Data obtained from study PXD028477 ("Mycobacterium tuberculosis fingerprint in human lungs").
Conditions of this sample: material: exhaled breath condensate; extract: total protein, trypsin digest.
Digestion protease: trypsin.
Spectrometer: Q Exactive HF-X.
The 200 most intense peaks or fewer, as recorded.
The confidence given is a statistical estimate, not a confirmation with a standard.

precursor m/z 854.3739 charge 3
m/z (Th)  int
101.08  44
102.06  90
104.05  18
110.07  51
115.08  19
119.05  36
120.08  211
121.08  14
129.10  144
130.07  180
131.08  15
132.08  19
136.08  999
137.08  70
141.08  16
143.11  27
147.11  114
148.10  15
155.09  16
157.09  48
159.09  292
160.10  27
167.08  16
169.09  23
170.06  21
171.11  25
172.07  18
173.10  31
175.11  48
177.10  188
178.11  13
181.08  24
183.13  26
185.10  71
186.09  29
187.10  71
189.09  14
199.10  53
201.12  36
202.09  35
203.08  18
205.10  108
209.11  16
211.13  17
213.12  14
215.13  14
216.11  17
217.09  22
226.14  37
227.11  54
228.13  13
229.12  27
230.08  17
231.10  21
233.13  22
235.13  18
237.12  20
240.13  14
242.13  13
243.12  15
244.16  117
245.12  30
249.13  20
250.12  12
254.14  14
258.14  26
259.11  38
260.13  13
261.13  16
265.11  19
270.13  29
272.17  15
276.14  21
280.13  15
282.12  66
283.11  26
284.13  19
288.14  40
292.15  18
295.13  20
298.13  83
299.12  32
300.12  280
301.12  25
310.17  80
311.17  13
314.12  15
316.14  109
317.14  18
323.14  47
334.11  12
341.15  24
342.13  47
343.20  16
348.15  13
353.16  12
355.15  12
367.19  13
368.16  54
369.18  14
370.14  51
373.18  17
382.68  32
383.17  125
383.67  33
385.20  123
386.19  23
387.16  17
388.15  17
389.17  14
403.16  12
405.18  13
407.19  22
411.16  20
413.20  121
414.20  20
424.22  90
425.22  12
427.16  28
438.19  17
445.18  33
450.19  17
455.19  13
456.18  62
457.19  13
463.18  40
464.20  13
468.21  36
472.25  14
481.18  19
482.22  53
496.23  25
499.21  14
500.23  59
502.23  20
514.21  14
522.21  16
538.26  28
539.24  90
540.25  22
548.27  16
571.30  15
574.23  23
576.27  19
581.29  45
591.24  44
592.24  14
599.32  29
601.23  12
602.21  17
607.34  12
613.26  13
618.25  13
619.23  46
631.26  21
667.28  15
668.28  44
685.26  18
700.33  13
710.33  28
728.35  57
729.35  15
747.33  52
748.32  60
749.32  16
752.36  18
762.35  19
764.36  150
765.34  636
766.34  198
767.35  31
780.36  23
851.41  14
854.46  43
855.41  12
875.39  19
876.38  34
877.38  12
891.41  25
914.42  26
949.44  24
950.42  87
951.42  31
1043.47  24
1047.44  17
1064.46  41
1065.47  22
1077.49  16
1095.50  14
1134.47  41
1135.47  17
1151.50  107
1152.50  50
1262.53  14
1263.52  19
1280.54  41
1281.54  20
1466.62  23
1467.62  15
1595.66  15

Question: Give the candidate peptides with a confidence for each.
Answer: GFYPSDISVEWESNGQPEN(+0.98)NYK
Probability: 95%

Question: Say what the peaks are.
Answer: 136.08 imm Y, 765.34 y6, 159.09 imm W, 300.12 internal-PSD, 120.08 imm F, 766.34 y6 iso1, 177.10 a2, 383.17 y6²⁺, 413.20 internal-PSDI, 147.11 y1, 205.10 b2, 1151.50 y10, 424.22 y3, 102.06 imm E, 539.24 y4, 950.42 y8, 310.17 y2, 137.08 imm Y iso1, 748.32 y6-NH3, 368.16 b3, 747.33 y6-H2O, 1152.50 y10 iso1, 342.13 internal-PEN(+0.98), 619.23 internal-PEN(+0.98)NY, 668.28 y5, 1064.46 y9, 1134.47 y10-NH3, 1280.54 y11, 463.18 internal-YPSD, 259.11 internal-SNG, 876.38 y7-NH3, 383.67 y6²⁺ iso1, 767.35 y6 iso2, 951.42 y8 iso1, 160.10 imm W iso1, 301.12 internal-PSD iso1, 1466.62 y12, 780.36 b7, 1065.47 y9 iso1, 540.25 y4 iso1, 407.19 y3-NH3, 1281.54 y11 iso1, 414.20 internal-PSDI iso1, 502.23 internal-SVEW, 1263.52 y11-NH3, 875.39 y7-H2O, 752.36 a7, 172.07 internal-NG, 438.19 y7-H2O²⁺, 1047.44 y9-NH3, 1135.47 y10-NH3 iso1, 387.16 internal-SNGQ, 749.32 y6-NH3 iso1, 522.21 y4-NH3, 1077.49 b10-H2O, 1595.66 y13, 1467.62 y12 iso1, 121.08 imm F iso1, 1262.53 y11-H2O, 1095.50 b10, 348.15 internal-YPS, 178.11 a2 iso1, 403.16 internal-WES, 425.22 y3 iso1, 877.38 y7-NH3 iso1